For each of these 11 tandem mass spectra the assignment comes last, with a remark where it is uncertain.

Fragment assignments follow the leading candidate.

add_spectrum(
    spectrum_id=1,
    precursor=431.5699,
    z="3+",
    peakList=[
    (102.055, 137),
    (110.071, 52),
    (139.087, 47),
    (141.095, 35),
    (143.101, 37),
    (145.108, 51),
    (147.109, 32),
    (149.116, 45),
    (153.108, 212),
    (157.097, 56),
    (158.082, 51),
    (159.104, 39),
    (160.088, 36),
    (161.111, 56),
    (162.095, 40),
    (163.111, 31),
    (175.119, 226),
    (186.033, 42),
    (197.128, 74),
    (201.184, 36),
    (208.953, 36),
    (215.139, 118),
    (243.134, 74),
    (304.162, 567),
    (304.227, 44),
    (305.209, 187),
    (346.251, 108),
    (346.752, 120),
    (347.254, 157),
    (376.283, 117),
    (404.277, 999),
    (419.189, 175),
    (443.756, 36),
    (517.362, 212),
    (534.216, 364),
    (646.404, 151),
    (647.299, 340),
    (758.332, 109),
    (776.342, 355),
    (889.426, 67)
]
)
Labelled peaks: y1 (175.119); y2 (304.162); y3 (419.189); y4 (534.216); y5 (647.299); y6 (776.342); y7 (889.426); b1 (404.277); b2 (517.362); b3 (646.404); y6-H2O (758.332); a1 (376.283); int. IE-CO (215.139); int. IE (243.134); immonium E (102.055)
Proposed sequence: (itraq8)-VIEIDDER (99%)
Chemical formula: C48[13C]7H93N14[15N]O20
Calculated monoisotopic mass: 1291.6926 Da
Explained intensity: 71%
Protein match: 40S ribosomal protein S6 (PHATR_18559, B5Y4X4)

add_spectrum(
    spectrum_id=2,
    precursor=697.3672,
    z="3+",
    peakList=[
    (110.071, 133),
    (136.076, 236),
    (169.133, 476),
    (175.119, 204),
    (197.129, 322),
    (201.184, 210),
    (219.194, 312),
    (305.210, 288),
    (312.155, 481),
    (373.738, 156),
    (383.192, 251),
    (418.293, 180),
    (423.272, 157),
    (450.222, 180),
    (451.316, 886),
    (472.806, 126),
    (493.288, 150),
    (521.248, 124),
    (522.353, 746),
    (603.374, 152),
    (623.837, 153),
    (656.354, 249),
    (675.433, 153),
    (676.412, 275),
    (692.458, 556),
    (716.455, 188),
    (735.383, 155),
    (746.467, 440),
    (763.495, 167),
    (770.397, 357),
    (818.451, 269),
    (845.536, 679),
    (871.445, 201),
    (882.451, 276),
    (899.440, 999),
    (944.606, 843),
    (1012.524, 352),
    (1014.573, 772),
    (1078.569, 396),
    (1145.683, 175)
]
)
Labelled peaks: y1 (175.119); y4 (521.248); y6 (735.383); y7 (882.451); y9 (1078.569); b2 (493.288); b3 (656.354); b4 (770.397); b5 (899.440); b6 (1012.524); y7-CH4SO (818.451); y9-CH4SO (1014.573); a5 (871.445); immonium Y (136.076); whole tag (305.210)
Proposed sequence: (itraq8)-STYNEIPVFTIAQM(ox)R (99%)
Chemical formula: C86[13C]7H148N23[15N]O28S
Calculated monoisotopic mass: 2089.0821 Da
Explained intensity: 37%
Protein match: Uncharacterized protein (PHATR_54197, B5Y5F3)

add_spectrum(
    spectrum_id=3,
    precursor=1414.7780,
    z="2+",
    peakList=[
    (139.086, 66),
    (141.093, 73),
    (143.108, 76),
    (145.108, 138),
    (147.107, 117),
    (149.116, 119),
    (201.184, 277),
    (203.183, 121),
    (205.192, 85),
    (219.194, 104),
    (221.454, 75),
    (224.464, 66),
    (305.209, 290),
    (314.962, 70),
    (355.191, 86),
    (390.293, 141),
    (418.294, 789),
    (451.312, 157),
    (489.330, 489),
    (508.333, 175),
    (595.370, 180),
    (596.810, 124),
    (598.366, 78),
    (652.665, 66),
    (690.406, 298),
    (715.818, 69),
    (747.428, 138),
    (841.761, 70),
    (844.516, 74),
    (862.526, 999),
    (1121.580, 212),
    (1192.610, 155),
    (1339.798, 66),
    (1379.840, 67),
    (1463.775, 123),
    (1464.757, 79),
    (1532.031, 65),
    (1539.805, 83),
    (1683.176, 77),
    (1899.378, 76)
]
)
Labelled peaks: y1 (451.312); y2 (508.333); y3 (595.370); y6 (862.526); b1 (418.294); b2 (489.330); b4 (690.406); b5 (747.428); b8 (1121.580); b9 (1192.610); y6-H2O (844.516); y11-NH3 (1463.775); a1 (390.293); whole tag (305.209)
Proposed sequence: (itraq8)-IASNGPYNAVGDLYNIPGLSGK(itraq8) (90%)
Chemical formula: C113[13C]14H202N32[15N]2O38
Calculated monoisotopic mass: 2827.5330 Da
Explained intensity: 64%
Protein match: Photosystem II extrinsic protein U, chloroplastic (psbU, Q84XB6)

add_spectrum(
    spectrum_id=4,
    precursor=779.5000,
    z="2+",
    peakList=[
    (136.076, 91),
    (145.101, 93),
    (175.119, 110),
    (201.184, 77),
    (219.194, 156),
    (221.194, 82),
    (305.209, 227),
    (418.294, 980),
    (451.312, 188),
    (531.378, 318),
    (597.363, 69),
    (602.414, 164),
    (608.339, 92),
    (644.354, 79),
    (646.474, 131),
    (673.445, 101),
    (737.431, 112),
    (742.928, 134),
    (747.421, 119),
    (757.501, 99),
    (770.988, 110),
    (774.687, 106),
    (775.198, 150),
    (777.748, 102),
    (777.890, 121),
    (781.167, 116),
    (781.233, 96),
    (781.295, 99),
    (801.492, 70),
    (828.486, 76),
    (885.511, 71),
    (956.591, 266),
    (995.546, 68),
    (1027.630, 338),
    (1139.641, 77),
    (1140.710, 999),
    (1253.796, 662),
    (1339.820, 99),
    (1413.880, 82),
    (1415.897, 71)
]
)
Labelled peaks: y1 (175.119); y7 (757.501); y9 (956.591); y10 (1027.630); y11 (1140.710); b1 (418.294); b2 (531.378); b3 (602.414); b4 (673.445); prec-NH3 2+ (770.988)
Proposed sequence: (itraq8)-ILAAQTLAILAR (98%)
Chemical formula: C64[13C]7H128N19[15N]O18
Calculated monoisotopic mass: 1556.9921 Da
Explained intensity: 48%
Protein match: Uncharacterized protein (PTTT1_LOCUS44295, A0A8J9X781)

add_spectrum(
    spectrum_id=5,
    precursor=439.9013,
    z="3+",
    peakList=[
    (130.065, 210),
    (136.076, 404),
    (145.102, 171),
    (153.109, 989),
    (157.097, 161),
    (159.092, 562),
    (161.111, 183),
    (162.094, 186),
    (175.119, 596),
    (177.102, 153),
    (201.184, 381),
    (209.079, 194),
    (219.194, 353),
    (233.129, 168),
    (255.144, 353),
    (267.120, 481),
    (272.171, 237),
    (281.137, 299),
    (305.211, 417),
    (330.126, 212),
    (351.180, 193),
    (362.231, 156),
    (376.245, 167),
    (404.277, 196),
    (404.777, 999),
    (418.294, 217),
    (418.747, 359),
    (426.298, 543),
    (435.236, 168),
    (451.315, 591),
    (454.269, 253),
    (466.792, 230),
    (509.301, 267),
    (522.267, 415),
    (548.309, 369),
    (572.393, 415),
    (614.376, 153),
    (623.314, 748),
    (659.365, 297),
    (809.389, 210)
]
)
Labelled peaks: y1 (175.119); y2 (272.171); y3 (435.236); y4 (522.267); y5 (623.314); b2 (548.309); y2-NH3 (255.144); y7-H2O (809.389); immonium Y (136.076); immonium W (159.092); whole tag (305.211)
Proposed sequence: (itraq8)-WGFTSYPR (99%)
Chemical formula: C56[13C]7H88N15[15N]O15
Calculated monoisotopic mass: 1316.6820 Da
Explained intensity: 33%
Protein match: 60S ribosomal protein L10 (PTTT1_LOCUS41520, A0A8J9TUZ2)

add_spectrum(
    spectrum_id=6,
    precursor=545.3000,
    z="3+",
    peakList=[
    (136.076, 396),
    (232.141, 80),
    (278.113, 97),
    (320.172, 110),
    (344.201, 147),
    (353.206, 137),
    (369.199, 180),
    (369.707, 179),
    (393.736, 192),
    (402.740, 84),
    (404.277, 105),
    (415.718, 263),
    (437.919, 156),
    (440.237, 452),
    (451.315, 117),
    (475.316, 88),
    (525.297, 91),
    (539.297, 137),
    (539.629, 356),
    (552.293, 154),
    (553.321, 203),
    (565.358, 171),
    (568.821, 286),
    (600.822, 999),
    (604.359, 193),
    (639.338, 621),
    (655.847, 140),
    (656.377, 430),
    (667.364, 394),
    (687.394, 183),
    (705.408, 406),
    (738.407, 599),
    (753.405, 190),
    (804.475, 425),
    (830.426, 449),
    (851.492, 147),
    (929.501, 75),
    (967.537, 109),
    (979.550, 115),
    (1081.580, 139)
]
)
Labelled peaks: y2 (232.141); y3 (369.199); y4 (440.237); y5 (553.321); y6 (667.364); y7 (830.426); y7 2+ (415.718); y8 (929.501); b1 (404.277); b2 (475.316); b3 (604.359); b4 (705.408); b5 (804.475); b6 (967.537); b7 (1081.580); b4-H2O (687.394); prec-H2O 3+ (539.297); prec-NH3 3+ (539.629); int. YN (278.113); immonium Y (136.076)
Proposed sequence: (itraq8)-VAETVYNIAHGR (99%)
Chemical formula: C65[13C]7H116N21[15N]O21
Calculated monoisotopic mass: 1632.8891 Da
Explained intensity: 48%

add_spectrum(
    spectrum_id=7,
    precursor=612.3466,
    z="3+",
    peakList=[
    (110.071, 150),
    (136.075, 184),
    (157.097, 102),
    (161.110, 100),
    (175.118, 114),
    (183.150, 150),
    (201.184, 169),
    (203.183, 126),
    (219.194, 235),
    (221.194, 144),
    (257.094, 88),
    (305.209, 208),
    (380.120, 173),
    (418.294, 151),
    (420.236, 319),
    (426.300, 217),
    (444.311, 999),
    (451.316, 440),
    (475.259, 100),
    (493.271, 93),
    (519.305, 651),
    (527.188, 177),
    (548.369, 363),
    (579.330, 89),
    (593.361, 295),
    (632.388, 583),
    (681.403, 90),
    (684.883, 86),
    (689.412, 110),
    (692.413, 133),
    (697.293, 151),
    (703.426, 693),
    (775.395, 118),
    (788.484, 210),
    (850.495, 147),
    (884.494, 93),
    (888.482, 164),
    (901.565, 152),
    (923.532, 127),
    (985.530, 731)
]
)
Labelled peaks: y7 (775.395); y8 (888.482); y9 (985.530); y9 2+ (493.271); b1 (420.236); b2 (519.305); b3 (632.388); b4 (703.426); b5 (850.495); whole tag (305.209)
Proposed sequence: (itraq8)-DVIAFPLLRPDSST (99%)
Chemical formula: C76[13C]7H135N20[15N]O25
Calculated monoisotopic mass: 1834.0143 Da
Explained intensity: 39%
Protein match: lysine--tRNA ligase (PTTT1_LOCUS4460, A0A8J9SVP0)

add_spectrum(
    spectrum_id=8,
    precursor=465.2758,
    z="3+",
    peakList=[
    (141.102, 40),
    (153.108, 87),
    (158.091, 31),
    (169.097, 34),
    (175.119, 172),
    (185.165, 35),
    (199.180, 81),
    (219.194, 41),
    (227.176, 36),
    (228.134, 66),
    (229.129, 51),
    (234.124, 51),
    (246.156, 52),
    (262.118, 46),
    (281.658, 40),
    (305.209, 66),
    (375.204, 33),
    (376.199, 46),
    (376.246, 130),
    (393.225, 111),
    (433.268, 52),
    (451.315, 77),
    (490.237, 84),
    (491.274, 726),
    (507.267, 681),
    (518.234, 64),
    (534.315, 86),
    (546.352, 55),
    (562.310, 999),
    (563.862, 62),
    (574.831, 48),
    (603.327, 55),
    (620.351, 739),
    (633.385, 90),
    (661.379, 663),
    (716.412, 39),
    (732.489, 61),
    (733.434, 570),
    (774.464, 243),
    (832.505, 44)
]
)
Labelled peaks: y1 (175.119); y2 (246.156); y3 (393.225); y4 (507.267); y5 (620.351); y6 (733.434); y7 (832.505); b1 (376.246); b2 (491.274); b3 (562.310); b4 (661.379); b5 (774.464); y1-NH3 (158.091); y2-NH3 (229.129); y3-NH3 (376.199); y4-NH3 (490.237); y5-NH3 (603.327); y6-NH3 (716.412); a3 (534.315); a4 (633.385); int. LL-CO (199.180); int. LL (227.176); int. LN (228.134); int. NF-CO (234.124); int. NF (262.118); int. LNF (375.204)
Proposed sequence: (itraq8)-ADAVLLNFAR (99%)
Chemical formula: C56[13C]7H104N17[15N]O17
Calculated monoisotopic mass: 1392.8032 Da
Explained intensity: 89%
Protein match: phosphoglycerate dehydrogenase (PHATRDRAFT_45592, B7FY72)

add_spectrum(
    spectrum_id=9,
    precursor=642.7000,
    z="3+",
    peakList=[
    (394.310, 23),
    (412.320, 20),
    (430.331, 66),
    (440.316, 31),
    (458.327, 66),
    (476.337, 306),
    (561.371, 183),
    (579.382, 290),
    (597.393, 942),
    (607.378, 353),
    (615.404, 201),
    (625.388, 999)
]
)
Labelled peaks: -
Proposed sequence: unassigned

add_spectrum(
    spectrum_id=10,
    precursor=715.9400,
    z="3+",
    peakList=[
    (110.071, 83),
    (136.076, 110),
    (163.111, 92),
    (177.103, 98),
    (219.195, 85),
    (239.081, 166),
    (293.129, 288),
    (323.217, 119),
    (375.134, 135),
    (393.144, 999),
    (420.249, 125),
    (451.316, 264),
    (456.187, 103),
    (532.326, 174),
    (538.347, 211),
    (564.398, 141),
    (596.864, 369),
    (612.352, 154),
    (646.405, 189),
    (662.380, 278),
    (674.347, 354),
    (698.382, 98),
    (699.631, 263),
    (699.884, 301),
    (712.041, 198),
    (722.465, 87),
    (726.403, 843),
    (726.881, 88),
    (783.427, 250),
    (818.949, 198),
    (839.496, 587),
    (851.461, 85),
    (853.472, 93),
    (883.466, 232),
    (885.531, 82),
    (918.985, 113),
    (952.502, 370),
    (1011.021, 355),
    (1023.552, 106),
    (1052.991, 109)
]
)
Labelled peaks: -
Proposed sequence: none found

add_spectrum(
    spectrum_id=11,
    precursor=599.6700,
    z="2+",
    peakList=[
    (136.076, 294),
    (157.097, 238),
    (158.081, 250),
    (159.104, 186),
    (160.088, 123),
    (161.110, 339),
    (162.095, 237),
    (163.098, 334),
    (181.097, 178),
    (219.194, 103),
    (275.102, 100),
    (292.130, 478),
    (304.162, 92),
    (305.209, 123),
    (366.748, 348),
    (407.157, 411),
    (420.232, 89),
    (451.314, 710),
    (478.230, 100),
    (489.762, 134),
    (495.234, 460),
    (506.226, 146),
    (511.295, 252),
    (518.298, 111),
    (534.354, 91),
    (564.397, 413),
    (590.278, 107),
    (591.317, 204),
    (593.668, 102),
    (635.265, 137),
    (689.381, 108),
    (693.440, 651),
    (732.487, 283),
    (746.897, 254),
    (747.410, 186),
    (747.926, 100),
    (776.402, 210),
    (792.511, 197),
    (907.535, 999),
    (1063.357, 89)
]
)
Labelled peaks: -
Proposed sequence: unassigned

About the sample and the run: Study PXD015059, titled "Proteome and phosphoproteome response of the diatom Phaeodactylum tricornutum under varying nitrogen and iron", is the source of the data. The sample was sourced from Phaeodactylum tricornutum. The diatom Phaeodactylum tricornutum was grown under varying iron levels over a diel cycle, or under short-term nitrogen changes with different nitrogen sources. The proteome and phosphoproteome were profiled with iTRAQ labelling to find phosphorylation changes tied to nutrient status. The sample was digested using trypsin. The instrument used was LTQ Orbitrap Velos.